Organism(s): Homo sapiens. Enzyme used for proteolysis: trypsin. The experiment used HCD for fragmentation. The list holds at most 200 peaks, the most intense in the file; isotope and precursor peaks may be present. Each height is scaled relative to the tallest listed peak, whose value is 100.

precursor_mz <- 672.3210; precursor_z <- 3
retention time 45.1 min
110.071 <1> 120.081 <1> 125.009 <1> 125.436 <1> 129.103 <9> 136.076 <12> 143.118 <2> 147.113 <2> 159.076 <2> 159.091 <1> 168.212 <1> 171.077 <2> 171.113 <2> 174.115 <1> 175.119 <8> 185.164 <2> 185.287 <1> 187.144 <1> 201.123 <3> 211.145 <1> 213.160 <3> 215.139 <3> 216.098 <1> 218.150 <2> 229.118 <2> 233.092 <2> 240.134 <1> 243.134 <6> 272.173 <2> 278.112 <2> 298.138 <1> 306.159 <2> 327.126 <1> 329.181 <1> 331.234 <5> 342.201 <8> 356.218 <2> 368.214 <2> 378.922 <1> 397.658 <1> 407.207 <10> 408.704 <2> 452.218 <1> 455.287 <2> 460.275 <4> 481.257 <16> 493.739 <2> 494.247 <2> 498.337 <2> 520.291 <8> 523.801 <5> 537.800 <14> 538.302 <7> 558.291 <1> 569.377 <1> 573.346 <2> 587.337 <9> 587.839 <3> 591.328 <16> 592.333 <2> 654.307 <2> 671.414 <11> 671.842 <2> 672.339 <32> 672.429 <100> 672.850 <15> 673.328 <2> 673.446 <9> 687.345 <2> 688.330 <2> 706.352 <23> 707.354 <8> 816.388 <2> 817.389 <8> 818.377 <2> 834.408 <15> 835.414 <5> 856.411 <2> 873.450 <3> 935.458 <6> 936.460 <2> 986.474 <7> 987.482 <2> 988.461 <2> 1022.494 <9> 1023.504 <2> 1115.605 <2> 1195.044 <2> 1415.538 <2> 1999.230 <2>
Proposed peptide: YNNTLVESASTQDALTMR at M+1
ID confidence: 0.85
Alternatives: something else [0.15]
Bond coverage: 10 of 17; Neutral mass: 2013.941 Da (M+1 peak)
Peak assignments:
706.352 y6
591.328 y5
834.408 b7
136.076 Imm-Y
407.207 y3
1022.494 y9
520.291 y4
817.389 y7-NH3
707.354 y6 isotope
175.119 y1
342.201 int LVE
935.458 y8
835.414 b7 isotope
201.123 int VE-CO
213.160 int LV
215.139 int TL
185.164 int LV-CO
816.388 b7-H2O
1023.504 y9 isotope
592.333 y5 isotope
936.460 y8 isotope
306.159 y2
688.330 b6-NH3
687.345 b6-H2O
159.076 int SA
229.118 int VE
278.112 b2
408.704 y7-H2O++
216.098 int NT
329.181 int NTL
187.144 int TL-CO